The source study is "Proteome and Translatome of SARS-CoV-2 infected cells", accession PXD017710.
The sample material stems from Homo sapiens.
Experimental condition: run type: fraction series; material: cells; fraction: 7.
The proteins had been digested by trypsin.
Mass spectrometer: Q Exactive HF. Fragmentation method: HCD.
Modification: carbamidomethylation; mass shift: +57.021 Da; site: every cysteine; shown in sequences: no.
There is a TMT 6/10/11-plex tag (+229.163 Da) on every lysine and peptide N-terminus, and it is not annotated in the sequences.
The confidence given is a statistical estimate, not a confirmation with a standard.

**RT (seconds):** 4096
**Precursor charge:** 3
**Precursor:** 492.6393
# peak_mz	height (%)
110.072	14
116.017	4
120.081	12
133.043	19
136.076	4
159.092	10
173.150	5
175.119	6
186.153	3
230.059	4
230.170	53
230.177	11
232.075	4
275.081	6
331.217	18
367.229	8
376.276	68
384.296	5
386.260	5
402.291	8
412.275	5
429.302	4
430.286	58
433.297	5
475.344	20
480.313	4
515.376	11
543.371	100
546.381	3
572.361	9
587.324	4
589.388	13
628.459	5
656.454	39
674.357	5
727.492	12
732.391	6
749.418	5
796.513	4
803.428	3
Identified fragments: {"y1 +K": 376.276, "y2 +V": 475.344, "y3 +N": 589.388, "y4 +C": 749.418, "b1 +T": 331.217, "b2 +V": 430.286, "b3 +L": 543.371, "b4 +I": 656.454, "b5 +A": 727.492, "y3-NH3": 572.361, "y4-NH3": 732.391, "y5-NH3": 803.428, "b2-H2O": 412.275, "a2": 402.291, "a3": 515.376, "a4": 628.459, "internal AC": 232.075, "internal CN": 275.081, "imm(C(cam))": 133.043, "tag ion": 230.170}
Proposed sequence: TVLIACNVK
Match confidence: 0.99
Monoisotopic mass: 1474.8947 Da
Backbone bonds with an ion: 8 of 8
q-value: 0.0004
Organism: Homo sapiens
Observed mass: 1474.896 Da